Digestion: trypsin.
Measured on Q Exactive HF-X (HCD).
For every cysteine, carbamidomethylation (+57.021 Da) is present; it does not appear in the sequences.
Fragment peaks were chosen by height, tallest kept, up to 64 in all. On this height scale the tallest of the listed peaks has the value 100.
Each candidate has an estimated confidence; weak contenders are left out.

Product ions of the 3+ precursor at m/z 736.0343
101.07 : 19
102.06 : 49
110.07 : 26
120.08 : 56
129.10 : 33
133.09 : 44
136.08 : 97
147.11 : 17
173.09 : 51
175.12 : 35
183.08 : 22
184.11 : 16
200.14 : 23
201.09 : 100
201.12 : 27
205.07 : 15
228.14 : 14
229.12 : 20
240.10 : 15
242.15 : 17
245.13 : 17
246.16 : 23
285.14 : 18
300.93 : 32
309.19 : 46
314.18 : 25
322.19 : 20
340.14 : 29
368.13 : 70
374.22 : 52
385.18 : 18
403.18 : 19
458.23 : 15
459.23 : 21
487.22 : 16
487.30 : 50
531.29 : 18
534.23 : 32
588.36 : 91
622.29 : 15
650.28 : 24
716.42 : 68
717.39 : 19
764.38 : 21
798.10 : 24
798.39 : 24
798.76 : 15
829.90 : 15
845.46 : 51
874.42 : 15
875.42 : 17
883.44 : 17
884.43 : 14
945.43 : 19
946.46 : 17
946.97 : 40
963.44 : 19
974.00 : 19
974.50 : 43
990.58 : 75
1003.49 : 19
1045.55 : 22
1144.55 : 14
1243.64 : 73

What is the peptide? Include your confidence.
EAIYAMHFPTAEEQTIQAR, 99%

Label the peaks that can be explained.
imm Q at 101.07, a1 at 102.06, imm H at 110.07, imm F at 120.08, imm Y at 136.08, a2 at 173.09, y1 at 175.12, b2-H2O at 183.08, b2 at 201.09, internal IQ at 242.15, internal FP at 245.13, y2 at 246.16, internal HF at 285.14, b3 at 314.18, y3 at 374.22, b4-H2O at 459.23, internal AMHF at 487.22, y4 at 487.30, y5 at 588.36, y6 at 716.42, y13++ at 764.38, y14++ at 829.90, y7 at 845.46, b8-H2O at 945.43, y16++ at 946.97, b8 at 963.44, y8 at 974.50, y17++ at 1003.49, y9 at 1045.55, y11 at 1243.64

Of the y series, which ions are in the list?
y1, y2, y3, y4, y5, y6, y7, y8, y9, y11, y13, y14, y16 and y17.